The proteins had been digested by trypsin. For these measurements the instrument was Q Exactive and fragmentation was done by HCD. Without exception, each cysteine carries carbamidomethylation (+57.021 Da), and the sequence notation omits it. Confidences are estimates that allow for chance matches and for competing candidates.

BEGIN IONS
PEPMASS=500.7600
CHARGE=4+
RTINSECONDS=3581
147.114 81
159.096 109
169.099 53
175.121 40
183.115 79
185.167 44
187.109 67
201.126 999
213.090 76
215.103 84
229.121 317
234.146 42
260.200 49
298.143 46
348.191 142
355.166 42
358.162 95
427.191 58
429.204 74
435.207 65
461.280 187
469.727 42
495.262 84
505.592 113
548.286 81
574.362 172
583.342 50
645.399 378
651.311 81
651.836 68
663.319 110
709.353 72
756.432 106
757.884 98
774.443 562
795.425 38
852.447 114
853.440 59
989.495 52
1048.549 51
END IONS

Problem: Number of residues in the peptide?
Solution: A total of 18 residues.

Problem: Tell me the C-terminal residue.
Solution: Lysine (K)

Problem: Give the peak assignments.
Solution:
mz,ion
147.11,y1
260.20,y2
583.34,y4
795.43,y6
852.45,y7
989.50,y8
495.26,y8^2
651.84,y11^2
709.35,y12^2
757.88,y13^2
505.59,y13^3
215.10,b2
187.11,a2
159.10,imm. W

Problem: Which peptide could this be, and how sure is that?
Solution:
  VDISAPDVDVHGPDWHLK (prob. 99%)

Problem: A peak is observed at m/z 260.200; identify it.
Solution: The peak at m/z 260.200 comes from y2, that is, the last 2 residues (LK), charge 1+.